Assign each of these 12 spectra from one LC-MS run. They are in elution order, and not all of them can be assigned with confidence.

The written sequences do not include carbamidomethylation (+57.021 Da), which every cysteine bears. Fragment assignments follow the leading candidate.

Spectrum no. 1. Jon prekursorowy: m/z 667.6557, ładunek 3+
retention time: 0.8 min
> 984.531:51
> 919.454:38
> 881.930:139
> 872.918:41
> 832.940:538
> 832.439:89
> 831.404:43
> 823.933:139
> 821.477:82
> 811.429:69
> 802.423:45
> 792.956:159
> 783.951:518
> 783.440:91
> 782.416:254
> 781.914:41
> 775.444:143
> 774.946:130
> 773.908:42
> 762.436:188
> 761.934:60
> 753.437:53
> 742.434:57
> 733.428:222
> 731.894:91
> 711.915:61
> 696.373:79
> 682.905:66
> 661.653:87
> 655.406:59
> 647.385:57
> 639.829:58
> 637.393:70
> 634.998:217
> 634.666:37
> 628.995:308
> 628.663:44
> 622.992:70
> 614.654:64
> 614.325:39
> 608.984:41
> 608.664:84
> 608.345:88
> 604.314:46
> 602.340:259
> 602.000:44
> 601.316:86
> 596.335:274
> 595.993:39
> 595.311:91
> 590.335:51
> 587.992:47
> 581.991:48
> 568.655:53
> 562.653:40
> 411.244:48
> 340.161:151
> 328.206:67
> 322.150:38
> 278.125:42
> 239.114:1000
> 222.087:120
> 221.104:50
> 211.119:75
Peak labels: 211.12 -> a2, 239.11 -> b2, 322.15 -> b3-H2O, 328.21 -> y6++, 340.16 -> b3, 411.24 -> y8-H3PO4++, 604.31 -> y11-H3PO4++, 635.00 -> p-H3PO4+++, 637.39 -> y6-H2O, 639.83 -> y12-H3PO4++, 655.41 -> y6, 661.65 -> p-H2O+++, 696.37 -> b7, 731.89 -> y14-H3PO4++, 782.42 -> y15-H3PO4++, 821.48 -> y8-H3PO4, 831.40 -> y15++, 832.94 -> y16-H3PO4++, 872.92 -> y16-H2O++, 881.93 -> y16++, 919.45 -> y8, 984.53 -> b10-H3PO4
Top candidate: THTTALAGR[+6.0201]S[+79.9663]PS[+79.9663]PASGR[+6.0201]R[+6.0201]
Estimated confidence: 90%
Error: -1.8 ppm
Bond coverage: 5 of 17
Protein's organism: Homo sapiens

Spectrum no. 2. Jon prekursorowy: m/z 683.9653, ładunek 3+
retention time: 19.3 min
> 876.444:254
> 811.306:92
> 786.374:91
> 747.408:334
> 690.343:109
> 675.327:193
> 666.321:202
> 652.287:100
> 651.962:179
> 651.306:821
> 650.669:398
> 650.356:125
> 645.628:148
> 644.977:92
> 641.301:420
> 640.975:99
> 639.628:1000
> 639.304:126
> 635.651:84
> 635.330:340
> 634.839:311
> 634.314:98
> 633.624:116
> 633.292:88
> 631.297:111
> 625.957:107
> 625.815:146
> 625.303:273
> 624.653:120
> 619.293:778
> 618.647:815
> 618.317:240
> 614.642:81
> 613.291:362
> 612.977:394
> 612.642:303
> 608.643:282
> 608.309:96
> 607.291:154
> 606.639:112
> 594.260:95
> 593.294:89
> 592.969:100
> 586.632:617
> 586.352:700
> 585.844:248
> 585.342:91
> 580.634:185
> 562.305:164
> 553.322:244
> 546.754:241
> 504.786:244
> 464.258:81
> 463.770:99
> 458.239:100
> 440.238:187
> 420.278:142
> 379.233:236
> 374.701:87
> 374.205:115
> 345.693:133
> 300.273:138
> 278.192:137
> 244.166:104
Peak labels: 345.69 -> y5++, 374.21 -> y6++, 440.24 -> y3, 504.79 -> y8++, 553.32 -> y4, 562.31 -> y9++, 651.31 -> p-H3PO4+++, 675.33 -> y11-H2O++, 747.41 -> y6, 876.44 -> y7
Top candidate: S[+79.9663]SR[+6.0201]S[+79.9663]VEDDK[+4.0251]EGHLVCR[+6.0201]
Estimated confidence: 30%
Alternatives: S[+79.9663]S[+79.9663]R[+6.0201]SVEDDK[+4.0251]EGHLVCR[+6.0201] [25%]; SS[+79.9663]R[+6.0201]S[+79.9663]VEDDK[+4.0251]EGHLVCR[+6.0201] [25%]; something unlisted [20%]

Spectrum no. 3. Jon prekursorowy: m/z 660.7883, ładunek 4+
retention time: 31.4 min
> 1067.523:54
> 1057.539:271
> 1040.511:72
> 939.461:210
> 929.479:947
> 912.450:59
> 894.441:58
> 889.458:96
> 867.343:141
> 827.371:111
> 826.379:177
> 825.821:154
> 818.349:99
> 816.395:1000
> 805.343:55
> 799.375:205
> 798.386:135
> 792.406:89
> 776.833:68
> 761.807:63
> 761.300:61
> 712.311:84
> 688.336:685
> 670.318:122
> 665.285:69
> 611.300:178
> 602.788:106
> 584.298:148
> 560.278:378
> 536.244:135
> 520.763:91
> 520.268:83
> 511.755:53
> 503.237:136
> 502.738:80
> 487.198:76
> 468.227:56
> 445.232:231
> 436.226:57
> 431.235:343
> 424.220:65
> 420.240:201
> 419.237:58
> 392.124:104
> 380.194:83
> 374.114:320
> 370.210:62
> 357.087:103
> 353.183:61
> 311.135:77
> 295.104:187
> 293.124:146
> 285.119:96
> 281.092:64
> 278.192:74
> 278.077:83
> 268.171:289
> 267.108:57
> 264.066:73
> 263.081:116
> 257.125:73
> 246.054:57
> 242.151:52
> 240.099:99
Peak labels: 420.24 -> y4, 436.23 -> y9-H2O++, 445.23 -> y9++, 536.24 -> b4, 560.28 -> y11++, 665.29 -> b5, 712.31 -> b12-H3PO4++, 761.30 -> b12++, 761.81 -> b12++ 13C, 776.83 -> b13-H3PO4++, 792.41 -> y8, 825.82 -> b13++, 867.34 -> b14-H2O++, 889.46 -> y9
Top candidate: R[+6.0201]EEDEPEER[+6.0201]S[+79.9663]GDETPGSEVPGDK[+4.0251]
Estimated confidence: 90%
Error: +1.1 ppm
Bond coverage: 7 of 22
Protein's organism: Homo sapiens

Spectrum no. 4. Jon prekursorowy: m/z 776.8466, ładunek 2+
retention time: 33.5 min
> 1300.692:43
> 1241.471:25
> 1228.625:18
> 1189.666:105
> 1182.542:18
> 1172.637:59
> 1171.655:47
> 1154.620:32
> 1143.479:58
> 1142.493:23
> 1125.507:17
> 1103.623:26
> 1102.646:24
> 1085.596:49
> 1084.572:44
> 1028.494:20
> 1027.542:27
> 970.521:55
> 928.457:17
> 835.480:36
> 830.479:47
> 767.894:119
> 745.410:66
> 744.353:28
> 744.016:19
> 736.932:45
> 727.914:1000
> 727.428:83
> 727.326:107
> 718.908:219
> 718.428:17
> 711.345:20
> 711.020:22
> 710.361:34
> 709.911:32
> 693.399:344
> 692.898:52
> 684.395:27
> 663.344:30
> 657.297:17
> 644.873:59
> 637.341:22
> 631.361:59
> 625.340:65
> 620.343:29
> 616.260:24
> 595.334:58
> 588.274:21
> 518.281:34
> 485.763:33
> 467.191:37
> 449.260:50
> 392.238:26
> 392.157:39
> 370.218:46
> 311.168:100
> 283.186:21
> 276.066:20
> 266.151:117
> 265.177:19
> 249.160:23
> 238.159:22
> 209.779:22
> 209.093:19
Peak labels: 209.09 -> b2-H2O, 238.16 -> y2, 392.24 -> y4, 449.26 -> y5, 467.19 -> b6-H2O, 485.76 -> y10-H3PO4++, 518.28 -> y6-H3PO4, 616.26 -> y6, 631.36 -> y7-H3PO4, 663.34 -> y15-H3PO4++, 711.35 -> y7-H2O, 745.41 -> y8-H3PO4, 970.52 -> y10-H3PO4, 1027.54 -> y11-H3PO4, 1084.57 -> y12-H3PO4, 1125.51 -> y11, 1182.54 -> y12, 1228.63 -> y14-H3PO4, 1241.47 -> b13-NH3
Top candidate: EPGSGGPQNLS[+79.9663]GPGGR[+6.0201]
Estimated confidence: 90%
Error: +0.8 ppm
Bond coverage: 6 of 15
Protein's organism: Homo sapiens

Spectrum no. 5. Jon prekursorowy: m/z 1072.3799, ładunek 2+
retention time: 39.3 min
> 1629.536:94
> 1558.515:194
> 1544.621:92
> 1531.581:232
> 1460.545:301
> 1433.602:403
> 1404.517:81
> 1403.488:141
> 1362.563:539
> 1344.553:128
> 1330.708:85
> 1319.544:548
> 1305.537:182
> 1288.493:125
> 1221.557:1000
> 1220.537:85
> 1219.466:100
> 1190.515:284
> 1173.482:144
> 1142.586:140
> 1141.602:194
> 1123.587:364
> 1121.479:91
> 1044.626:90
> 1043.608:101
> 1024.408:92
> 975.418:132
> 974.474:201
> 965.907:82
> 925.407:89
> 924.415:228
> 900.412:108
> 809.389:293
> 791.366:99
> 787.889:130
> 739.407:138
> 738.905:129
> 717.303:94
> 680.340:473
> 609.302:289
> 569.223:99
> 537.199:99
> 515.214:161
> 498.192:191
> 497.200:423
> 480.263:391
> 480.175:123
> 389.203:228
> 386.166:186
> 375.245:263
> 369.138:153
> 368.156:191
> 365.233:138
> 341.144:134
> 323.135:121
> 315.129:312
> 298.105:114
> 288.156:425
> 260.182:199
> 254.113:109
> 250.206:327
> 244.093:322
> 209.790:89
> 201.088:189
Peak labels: 201.09 -> b2, 244.09 -> internal AGD, 250.21 -> y2, 254.11 -> b3-H2O, 315.13 -> internal ANE, 365.23 -> y3, 368.16 -> b4-H2O, 369.14 -> b4-NH3, 386.17 -> b4, 480.26 -> y4, 497.20 -> b5-H2O, 498.19 -> b5-NH3, 515.21 -> b5, 569.22 -> b6-NH3, 609.30 -> y5, 680.34 -> y6, 791.37 -> y7-H2O, 809.39 -> y7, 924.42 -> y8, 1121.48 -> y10-H3PO4, 1219.47 -> y10, 1288.49 -> y11-H3PO4, 1460.55 -> y13-H3PO4, 1531.58 -> y14-H3PO4, 1558.52 -> y13, 1629.54 -> y14
Top candidate: EAANEAGDS[+79.9663]S[+79.9663]QDEAEDDVK[+4.0251]
Estimated confidence: 99%
Error: -0.0 ppm
Bond coverage: 12 of 18
Protein's organism: Homo sapiens

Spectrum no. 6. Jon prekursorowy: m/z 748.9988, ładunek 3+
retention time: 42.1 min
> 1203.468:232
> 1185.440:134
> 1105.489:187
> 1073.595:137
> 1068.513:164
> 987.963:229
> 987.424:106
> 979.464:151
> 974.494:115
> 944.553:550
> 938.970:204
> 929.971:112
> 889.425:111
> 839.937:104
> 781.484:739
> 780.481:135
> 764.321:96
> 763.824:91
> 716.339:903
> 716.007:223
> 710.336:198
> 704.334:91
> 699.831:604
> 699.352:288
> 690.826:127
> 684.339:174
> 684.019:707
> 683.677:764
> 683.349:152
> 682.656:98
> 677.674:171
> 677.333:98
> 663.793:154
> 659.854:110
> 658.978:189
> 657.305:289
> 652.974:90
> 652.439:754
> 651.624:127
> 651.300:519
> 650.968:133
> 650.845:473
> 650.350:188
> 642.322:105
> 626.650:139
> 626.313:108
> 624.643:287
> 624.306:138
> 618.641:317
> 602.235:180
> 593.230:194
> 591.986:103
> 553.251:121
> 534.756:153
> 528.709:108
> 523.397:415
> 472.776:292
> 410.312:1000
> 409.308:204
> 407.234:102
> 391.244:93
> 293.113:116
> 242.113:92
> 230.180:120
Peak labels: 242.11 -> b3-H3PO4, 391.24 -> y6++, 410.31 -> y3, 472.78 -> y7++, 523.40 -> y4, 602.24 -> b11-H3PO4++, 652.44 -> y5, 716.34 -> p-H3PO4+++, 781.48 -> y6, 839.94 -> y14-H3PO4++, 944.55 -> y7, 987.96 -> y16-H3PO4++, 1073.60 -> y8, 1203.47 -> b11-H3PO4
Top candidate: TAS[+79.9663]ETR[+6.0201]S[+79.9663]EGSEYEEIPK[+4.0251]R[+6.0201]
Estimated confidence: 35%
Alternatives: TAS[+79.9663]ETR[+6.0201]SEGS[+79.9663]EYEEIPK[+4.0251]R[+6.0201] [35%]; TAS[+79.9663]ET[+79.9663]R[+6.0201]SEGSEYEEIPK[+4.0251]R[+6.0201] [10%]; something unlisted [20%]

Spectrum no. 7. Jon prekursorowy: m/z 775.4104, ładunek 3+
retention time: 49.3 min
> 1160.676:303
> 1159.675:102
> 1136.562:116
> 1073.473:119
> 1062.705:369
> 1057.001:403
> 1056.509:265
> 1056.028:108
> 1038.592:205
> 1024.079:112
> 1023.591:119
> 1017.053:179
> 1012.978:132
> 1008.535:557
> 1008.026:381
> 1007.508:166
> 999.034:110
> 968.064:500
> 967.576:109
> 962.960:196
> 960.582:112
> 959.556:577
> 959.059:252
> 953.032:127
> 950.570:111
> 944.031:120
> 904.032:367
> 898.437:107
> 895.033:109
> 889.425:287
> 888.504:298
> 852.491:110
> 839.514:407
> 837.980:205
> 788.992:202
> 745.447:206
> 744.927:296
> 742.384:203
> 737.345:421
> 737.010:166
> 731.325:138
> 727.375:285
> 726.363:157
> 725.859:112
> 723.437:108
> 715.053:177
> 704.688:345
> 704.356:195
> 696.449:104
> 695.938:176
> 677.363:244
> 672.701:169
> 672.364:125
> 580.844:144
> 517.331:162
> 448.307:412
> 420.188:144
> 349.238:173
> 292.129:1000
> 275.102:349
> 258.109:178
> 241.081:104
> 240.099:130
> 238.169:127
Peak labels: 238.17 -> y2, 240.10 -> internal QE-H2O, 258.11 -> internal QE, 275.10 -> b2-NH3, 292.13 -> b2, 420.19 -> b3, 448.31 -> y4, 517.33 -> y5-H3PO4, 580.84 -> y10++, 695.94 -> y13-H3PO4++, 744.93 -> y13++, 788.99 -> y15-H3PO4++, 837.98 -> y15++, 839.51 -> y16-H3PO4++, 888.50 -> y16++, 904.03 -> y17-H3PO4++, 953.03 -> y17++, 968.06 -> y18-H3PO4++, 1008.54 -> y18-NH3++, 1017.05 -> y18++, 1062.71 -> y10-H3PO4, 1160.68 -> y10
Top candidate: YQQETSVSQLPGR[+6.0201]PK[+4.0251]S[+79.9663]PLSK[+4.0251]
Estimated confidence: 90%
Error: -1.1 ppm
Bond coverage: 8 of 19
Protein's organism: Homo sapiens

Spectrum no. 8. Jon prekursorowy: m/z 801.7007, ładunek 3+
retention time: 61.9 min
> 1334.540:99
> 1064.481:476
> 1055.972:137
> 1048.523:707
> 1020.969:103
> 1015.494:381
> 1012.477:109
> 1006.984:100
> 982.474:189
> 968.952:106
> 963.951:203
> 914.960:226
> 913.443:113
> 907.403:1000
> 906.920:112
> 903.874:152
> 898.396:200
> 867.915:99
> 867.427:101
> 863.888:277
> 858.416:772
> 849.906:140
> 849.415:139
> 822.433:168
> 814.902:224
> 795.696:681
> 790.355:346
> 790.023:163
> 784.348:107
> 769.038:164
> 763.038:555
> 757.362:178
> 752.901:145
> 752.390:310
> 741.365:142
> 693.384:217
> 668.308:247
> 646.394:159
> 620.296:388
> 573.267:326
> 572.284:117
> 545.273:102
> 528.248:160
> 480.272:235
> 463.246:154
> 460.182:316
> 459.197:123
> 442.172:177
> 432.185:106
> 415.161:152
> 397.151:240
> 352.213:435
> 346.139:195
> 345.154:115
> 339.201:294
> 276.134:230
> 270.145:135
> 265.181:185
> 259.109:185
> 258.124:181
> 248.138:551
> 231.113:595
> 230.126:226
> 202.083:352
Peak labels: 202.08 -> internal SN, 248.14 -> a2, 258.12 -> b2-H2O, 259.11 -> b2-NH3, 265.18 -> y2, 276.13 -> b2, 345.15 -> b3-H2O, 346.14 -> b3-NH3, 352.21 -> y3, 459.20 -> b4-H2O, 460.18 -> b4-NH3, 463.25 -> y4-NH3, 480.27 -> y4, 572.28 -> b5-H2O, 573.27 -> b5-NH3, 693.38 -> y6, 741.37 -> y13-H3PO4++, 769.04 -> p-H3PO4+++, 790.36 -> y13++, 795.70 -> p-H2O+++, 814.90 -> y14-H3PO4++, 822.43 -> y7, 858.42 -> y15-H3PO4++, 863.89 -> y14++, 898.40 -> y15-H2O++, 903.87 -> b15-H2O++, 907.40 -> y15++, 914.96 -> y16-H3PO4++, 963.95 -> y16++, 1015.49 -> y18-H3PO4++, 1020.97 -> y17++, 1048.52 -> y9, 1055.97 -> y18-NH3++, 1064.48 -> y18++
Top candidate: QFSNISFSR[+6.0201]DS[+79.9663]PEENVQSNK[+4.0251]
Estimated confidence: 80%
Alternatives: QFSNISFS[+79.9663]R[+6.0201]DSPEENVQSNK[+4.0251] [15%]
Protein's organism: Homo sapiens

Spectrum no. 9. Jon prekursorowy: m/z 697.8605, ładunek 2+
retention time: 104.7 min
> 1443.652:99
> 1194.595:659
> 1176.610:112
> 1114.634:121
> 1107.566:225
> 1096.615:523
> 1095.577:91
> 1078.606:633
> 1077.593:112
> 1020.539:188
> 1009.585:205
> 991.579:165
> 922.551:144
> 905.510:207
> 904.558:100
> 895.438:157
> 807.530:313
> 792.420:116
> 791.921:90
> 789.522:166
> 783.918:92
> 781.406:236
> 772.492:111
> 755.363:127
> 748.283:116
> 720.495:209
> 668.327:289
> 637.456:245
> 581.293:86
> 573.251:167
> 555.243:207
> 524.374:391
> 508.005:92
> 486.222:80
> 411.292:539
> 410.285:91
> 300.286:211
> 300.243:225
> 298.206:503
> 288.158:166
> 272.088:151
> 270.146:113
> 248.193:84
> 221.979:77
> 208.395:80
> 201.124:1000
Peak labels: 201.12 -> b2, 270.15 -> b3-H2O, 288.16 -> b3, 298.21 -> y2, 411.29 -> y3, 524.37 -> y4, 637.46 -> y5, 720.50 -> y6-H3PO4, 807.53 -> y7-H3PO4, 905.51 -> y7, 922.55 -> y8-H3PO4, 1009.59 -> y9-H3PO4, 1020.54 -> y8, 1096.62 -> y10-H3PO4, 1107.57 -> y9, 1194.60 -> y10
Top candidate: SLSSDST[+79.9663]LLLFK[+4.0251]
Estimated confidence: 60%
Alternatives: SLSSDS[+79.9663]TLLLFK[+4.0251] [35%]
Protein's organism: Homo sapiens

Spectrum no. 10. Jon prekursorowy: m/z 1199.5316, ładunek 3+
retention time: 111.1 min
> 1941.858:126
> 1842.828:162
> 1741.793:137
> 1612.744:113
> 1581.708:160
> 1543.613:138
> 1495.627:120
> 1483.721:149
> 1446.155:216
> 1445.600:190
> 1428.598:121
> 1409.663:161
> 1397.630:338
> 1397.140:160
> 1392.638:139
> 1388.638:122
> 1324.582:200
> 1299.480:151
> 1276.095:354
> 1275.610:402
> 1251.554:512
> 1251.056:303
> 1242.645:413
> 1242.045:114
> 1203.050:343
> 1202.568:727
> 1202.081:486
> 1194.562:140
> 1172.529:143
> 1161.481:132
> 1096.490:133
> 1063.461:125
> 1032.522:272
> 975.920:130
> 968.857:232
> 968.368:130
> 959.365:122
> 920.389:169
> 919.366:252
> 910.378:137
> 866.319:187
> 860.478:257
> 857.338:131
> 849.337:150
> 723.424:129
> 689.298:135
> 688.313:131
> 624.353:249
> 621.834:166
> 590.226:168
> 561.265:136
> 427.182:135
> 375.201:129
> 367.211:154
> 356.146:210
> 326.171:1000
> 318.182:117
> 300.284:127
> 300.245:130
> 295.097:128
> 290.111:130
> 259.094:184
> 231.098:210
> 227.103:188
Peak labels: 231.10 -> internal TE, 259.09 -> internal EE, 290.11 -> b3-H2O, 367.21 -> y3, 561.27 -> internal PSNYV, 590.23 -> b6-NH3, 621.83 -> y12++, 624.35 -> y6, 688.31 -> b7-H2O, 689.30 -> b7-NH3, 723.42 -> y7, 860.48 -> y8, 920.39 -> y17++, 1032.52 -> y10, 1096.49 -> b10, 1202.08 -> y23-H3PO4++, 1242.05 -> y23-H2O++, 1242.65 -> y12, 1251.06 -> y23++, 1251.55 -> y23++ 13C, 1275.61 -> y24-H3PO4++, 1324.58 -> y24++, 1392.64 -> y13-NH3, 1397.14 -> y26-H3PO4++, 1409.66 -> y13, 1428.60 -> b26-H2O++, 1446.16 -> y26++, 1483.72 -> y15-H3PO4, 1581.71 -> y15, 1612.74 -> y16-H3PO4, 1741.79 -> y17-H3PO4
Top candidate: GSYNGQVGWFPSNYVTEEGDS[+79.9663]PLGDHVGSLSEK[+4.0251]
Estimated confidence: 90%
Error: +0.3 ppm
Bond coverage: 12 of 32
Protein's organism: Homo sapiens

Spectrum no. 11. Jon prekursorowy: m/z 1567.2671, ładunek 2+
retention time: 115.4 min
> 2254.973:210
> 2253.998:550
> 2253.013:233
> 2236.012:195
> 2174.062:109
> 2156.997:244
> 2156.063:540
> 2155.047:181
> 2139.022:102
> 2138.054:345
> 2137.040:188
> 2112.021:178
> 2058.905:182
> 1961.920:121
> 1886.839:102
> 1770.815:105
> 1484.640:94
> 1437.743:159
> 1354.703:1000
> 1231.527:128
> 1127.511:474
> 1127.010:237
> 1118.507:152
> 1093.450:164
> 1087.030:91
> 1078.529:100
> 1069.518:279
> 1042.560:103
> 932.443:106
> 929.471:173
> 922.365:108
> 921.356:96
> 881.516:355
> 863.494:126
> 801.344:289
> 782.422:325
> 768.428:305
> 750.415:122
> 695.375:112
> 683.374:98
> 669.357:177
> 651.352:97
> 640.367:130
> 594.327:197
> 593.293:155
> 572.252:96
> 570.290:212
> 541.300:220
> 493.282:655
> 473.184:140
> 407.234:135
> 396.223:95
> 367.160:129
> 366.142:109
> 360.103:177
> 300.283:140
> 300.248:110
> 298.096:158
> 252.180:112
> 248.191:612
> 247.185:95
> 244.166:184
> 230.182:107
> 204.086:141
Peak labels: 367.16 -> internal PPGD, 396.22 -> y4, 493.28 -> y5, 541.30 -> b6, 594.33 -> y6, 640.37 -> b7, 695.38 -> y7, 750.42 -> b8-H2O, 768.43 -> b8, 782.42 -> y8, 863.49 -> b9-H2O, 881.52 -> b9, 929.47 -> y9, 1042.56 -> y10, 1118.51 -> y22-NH3++, 1127.01 -> y22++, 1127.51 -> y22++ 13C, 1354.70 -> y14, 1437.74 -> y15-H3PO4, 1886.84 -> y18, 2058.91 -> y20, 2155.05 -> y22-H3PO4, 2236.01 -> y22-NH3, 2253.01 -> y22, 2254.00 -> y22 13C
Top candidate: VVLGDGVQLPPGDYSTT[+79.9663]PGGTLFSTTPGGTR[+6.0201]
Estimated confidence: 90%
Error: +2.7 ppm
Bond coverage: 14 of 30
Protein's organism: Homo sapiens

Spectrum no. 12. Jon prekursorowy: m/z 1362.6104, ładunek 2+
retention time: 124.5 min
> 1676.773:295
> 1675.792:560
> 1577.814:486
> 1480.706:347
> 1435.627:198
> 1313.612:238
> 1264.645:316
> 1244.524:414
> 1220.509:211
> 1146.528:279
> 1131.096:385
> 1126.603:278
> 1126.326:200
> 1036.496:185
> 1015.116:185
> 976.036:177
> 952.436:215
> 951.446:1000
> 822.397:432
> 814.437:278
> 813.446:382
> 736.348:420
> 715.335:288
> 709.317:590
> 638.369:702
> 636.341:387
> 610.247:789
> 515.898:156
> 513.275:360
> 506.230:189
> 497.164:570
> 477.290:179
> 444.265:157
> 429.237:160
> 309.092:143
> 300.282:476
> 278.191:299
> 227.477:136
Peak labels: 278.19 -> y2, 444.27 -> y4-H3PO4, 497.16 -> b4, 610.25 -> b5, 638.37 -> y6-H3PO4, 709.32 -> b6, 736.35 -> y6, 822.40 -> b7, 951.45 -> b8, 952.44 -> y8-H3PO4, 1244.52 -> y10, 1313.61 -> p-H3PO4++, 1480.71 -> b13, 1675.79 -> y15-H3PO4
Top candidate: DDEHIVLEPGDLFPPFS[+79.9663]PPPS[+79.9663]PR[+6.0201]
Estimated confidence: 90%
Error: +1.7 ppm
Bond coverage: 8 of 22
Protein's organism: Homo sapiens

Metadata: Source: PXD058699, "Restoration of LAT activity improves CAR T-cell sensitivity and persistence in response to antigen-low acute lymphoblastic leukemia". This one is from Homo sapiens. The study asks why CD22BBz CAR T-cells respond poorly to antigen-low leukemia, using SILAC phosphoproteomics. CD22BBz CAR Jurkat cells were co-incubated for 15 minutes with NALM6 cells expressing wild-type or low CD22. Heavy and light CAR-Jurkat cells were mixed per replicate, with label-flip in two of four replicates. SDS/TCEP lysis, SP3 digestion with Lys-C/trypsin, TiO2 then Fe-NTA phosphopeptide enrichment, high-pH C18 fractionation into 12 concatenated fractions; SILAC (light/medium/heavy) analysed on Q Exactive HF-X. Conditions of this sample: strain: Jurkat (CD22BBz CAR clone) co-incubated with NALM6; material: cells; time: 15 min co-incubation; extract: phosphopeptides (TiO2 and Fe-NTA enrichment); fraction: high pH fraction 5. Proteins were proteolysed with trypsin. The instrument was Q Exactive HF-X, and the fragmentation method was HCD.